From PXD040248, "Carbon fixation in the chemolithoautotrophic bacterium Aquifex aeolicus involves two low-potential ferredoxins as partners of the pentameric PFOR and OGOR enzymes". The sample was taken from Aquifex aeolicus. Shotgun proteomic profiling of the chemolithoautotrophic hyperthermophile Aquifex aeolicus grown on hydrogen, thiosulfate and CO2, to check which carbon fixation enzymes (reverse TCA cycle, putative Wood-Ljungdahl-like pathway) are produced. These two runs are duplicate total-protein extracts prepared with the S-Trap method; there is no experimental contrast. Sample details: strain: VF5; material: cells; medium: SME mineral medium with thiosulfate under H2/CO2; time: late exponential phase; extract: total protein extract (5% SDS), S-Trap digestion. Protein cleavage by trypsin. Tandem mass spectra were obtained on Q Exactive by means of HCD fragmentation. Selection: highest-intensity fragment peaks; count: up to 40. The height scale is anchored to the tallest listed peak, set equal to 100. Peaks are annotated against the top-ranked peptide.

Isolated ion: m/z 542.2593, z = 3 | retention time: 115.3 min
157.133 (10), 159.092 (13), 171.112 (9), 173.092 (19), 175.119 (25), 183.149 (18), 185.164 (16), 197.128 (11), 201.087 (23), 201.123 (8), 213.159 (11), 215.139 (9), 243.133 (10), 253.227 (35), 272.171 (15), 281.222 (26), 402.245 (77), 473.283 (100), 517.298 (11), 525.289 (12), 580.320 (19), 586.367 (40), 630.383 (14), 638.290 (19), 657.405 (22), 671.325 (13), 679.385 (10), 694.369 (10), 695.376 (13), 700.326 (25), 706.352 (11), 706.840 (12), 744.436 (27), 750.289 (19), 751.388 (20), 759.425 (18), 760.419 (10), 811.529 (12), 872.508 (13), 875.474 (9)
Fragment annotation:
y1	175.119
y4	402.245
y5	473.283
y6	586.367
y7	657.405
y8	744.436
y9	875.474
b2	201.087
b7	750.289
a2	173.092
AV internal	171.112
Candidates:
#1 AEEEYGAMSAIAGAVR (0.99)
PTMs: none
Calculated mass: 1623.7563 Da
Precursor mass error: -0.1 ppm
Intensity explained: 46%
Bond coverage: 8 of 15
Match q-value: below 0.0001
Observed mass: 1623.756 Da
Order not fixed by the main ion series: A1-E2, E3-A7, G13-V15
Likely co-fragmented peptide: IHDNTGLLELEQIK (3+), giving y4 517.298, y5 630.383, b6 638.290, y6 759.425, y7 872.508